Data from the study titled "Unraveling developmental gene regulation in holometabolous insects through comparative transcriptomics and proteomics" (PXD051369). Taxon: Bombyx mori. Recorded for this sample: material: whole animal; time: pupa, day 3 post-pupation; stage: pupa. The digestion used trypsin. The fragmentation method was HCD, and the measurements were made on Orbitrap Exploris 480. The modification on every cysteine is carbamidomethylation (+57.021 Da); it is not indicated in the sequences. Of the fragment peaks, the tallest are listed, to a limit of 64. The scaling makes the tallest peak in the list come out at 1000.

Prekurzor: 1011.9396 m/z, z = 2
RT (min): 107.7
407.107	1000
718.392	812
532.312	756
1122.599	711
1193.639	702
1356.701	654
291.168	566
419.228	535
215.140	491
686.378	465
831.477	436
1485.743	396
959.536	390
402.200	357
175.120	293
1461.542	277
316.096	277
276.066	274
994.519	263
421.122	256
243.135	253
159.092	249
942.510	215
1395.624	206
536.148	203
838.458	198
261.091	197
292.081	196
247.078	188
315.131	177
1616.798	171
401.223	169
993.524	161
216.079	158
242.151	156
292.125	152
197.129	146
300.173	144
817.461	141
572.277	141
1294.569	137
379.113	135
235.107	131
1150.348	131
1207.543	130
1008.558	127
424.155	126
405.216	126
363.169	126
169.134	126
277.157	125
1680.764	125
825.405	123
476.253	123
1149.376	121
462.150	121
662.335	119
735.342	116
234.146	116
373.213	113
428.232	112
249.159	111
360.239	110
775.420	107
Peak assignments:
ion	m/z
y2 +SK	234.146
y3 +G	291.168
y4 +Q	419.228
y5 +L	532.312
y6 +W	718.392
y7 +L	831.477
y8 +Q	959.536
y9 +Y	1122.599
y10 +A	1193.639
y11 +Y	1356.701
y12 +E	1485.743
y13 +M	1616.798
b2 +MN[Deamidated]	247.078
b3 +C	407.107
y4-NH3	402.200
y8-NH3	942.510
a3	379.113
internal YA	235.107
internal QL	242.151
internal ME	261.091
internal N[Deamidated]C	276.066
internal CM	292.081
internal LW	300.173
internal AYQ	363.169
internal YQL	405.216
internal CME	421.122
internal MEY	424.155
internal QLW	428.232
internal AYQL	476.253
internal N[Deamidated]CME	536.148
Imm-W	159.092
Assignment: MN[Deamidated]CMEYAYQLWLQGSK
Confidence in the match: 98%
Mods: deamidation on N2; Elemental formula: C89H131N21O27S3; Theoretical neutral mass: 2021.8685 Da; Error: -1.9 ppm; Share of listed intensity explained: 64%; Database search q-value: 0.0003; Observed mass: 2021.865 Da